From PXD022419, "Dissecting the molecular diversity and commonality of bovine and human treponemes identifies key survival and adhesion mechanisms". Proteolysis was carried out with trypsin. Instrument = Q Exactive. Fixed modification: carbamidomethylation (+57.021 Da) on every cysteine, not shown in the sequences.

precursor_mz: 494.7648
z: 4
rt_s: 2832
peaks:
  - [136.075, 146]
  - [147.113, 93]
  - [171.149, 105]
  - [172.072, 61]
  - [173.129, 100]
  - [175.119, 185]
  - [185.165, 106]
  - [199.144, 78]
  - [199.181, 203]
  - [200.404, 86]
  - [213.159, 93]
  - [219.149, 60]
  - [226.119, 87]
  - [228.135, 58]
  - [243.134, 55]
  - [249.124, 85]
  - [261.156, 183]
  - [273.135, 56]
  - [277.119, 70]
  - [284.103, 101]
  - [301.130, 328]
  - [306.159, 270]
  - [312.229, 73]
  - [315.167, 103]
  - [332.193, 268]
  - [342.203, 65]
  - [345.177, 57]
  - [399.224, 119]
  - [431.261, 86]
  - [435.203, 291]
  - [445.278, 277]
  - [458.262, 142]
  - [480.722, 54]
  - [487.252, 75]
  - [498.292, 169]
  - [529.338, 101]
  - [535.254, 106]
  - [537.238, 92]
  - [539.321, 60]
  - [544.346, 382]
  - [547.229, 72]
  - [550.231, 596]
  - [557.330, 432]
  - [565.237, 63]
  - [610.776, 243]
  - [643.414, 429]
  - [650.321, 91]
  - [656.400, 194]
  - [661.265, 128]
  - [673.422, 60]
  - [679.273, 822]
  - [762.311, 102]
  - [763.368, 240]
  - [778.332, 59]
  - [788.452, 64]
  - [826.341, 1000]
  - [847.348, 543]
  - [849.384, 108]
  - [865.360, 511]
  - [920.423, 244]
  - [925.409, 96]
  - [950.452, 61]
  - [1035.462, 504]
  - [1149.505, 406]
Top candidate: YHPHGDASIGNALVVLANK [0.99]
Modified residues: none | Cleavages seen: 12 of 18 | Precursor neutral mass: 1975.030 Da
Matched peaks: imm Y 136.075, y1 147.113, y2 261.156, a2 273.135, b2 301.130, int LVV 312.229, y3-NH3 315.167, y3 332.193, y4 445.278, b9-H2O(2+) 480.722, y5 544.346, int PHGDAS 565.237, b12(2+) 610.776, y6 643.414, b7 778.332, b8-H2O 847.348, b8 865.360, b10 1035.462, b11 1149.505
Likely interfering peptide: SKELVVFEDEMR (3+), giving y1 175.119, y2 306.159, b3 345.177, y3 435.203, b4 458.262, y4 550.231, b5 557.330, b6 656.400, y5 679.273, y6 826.341, y7 925.409